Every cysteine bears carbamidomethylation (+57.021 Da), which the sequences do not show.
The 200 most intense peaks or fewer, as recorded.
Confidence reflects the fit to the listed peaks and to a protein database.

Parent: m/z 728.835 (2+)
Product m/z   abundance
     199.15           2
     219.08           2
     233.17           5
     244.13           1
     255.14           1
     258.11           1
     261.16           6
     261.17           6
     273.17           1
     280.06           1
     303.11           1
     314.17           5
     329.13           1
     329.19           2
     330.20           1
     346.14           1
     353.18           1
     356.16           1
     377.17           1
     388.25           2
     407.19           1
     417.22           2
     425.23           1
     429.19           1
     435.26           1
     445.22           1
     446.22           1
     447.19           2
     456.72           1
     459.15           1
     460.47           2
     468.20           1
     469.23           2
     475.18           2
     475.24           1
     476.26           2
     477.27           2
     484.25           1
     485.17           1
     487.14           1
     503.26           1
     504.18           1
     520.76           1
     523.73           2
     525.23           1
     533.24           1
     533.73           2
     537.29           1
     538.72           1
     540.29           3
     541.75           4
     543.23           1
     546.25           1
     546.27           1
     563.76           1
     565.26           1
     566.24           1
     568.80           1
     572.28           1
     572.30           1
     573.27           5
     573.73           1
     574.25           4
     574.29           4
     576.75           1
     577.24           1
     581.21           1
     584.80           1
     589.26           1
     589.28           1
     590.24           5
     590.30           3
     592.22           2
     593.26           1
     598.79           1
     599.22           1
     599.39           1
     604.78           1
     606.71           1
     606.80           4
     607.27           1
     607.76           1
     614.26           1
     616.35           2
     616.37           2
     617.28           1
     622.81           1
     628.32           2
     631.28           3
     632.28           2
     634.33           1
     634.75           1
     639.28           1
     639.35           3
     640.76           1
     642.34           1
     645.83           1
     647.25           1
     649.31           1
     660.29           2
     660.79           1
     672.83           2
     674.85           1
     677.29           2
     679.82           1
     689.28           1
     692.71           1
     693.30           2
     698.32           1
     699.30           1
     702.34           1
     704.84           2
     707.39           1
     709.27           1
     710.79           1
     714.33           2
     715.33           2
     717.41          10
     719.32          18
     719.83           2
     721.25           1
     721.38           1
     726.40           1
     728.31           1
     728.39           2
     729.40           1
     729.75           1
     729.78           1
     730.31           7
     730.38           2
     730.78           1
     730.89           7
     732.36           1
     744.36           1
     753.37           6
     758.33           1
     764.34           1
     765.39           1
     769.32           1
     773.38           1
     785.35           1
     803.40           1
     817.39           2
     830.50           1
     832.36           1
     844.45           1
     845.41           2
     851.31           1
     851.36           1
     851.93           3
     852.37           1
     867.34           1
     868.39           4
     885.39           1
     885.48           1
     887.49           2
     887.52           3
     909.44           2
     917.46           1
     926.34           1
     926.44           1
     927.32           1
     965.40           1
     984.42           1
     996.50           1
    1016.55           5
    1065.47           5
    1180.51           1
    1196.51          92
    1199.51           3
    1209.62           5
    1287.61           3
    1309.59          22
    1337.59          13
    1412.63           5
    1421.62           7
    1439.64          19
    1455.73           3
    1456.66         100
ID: FIMT(-18.01)NDYNFGPR, probability 85%
Intensity explained: 45% | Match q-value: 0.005 | Observed mass: 1455.655 Da
Peak assignments: {"255.14": "y2-NH3", "261.16": "b2", "329.19": "y3", "330.20": "y3 13C", "475.24": "b4", "476.26": "y4", "533.24": "y9 2+", "573.27": "y5-NH3", "589.28": "b5", "590.24": "y10-NH3 2+", "590.30": "y5", "719.83": "p-H2O 2+", "753.37": "y6", "851.36": "y7-NH3", "868.39": "y7", "965.40": "y8-NH3", "1065.47": "y9", "1196.51": "y10", "1309.59": "y11", "1456.66": "p"}

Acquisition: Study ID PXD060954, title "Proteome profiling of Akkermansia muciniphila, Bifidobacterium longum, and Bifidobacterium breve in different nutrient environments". Sample source (organism): Akkermansia muciniphila ATCC BAA-835. The sample: strain: ATCC BAA-835; treatment: monoculture; medium: BHI base medium; material: cell pellet; time: 24 h. Cleavage enzyme: trypsin. The spectra were recorded on timsTOF Pro.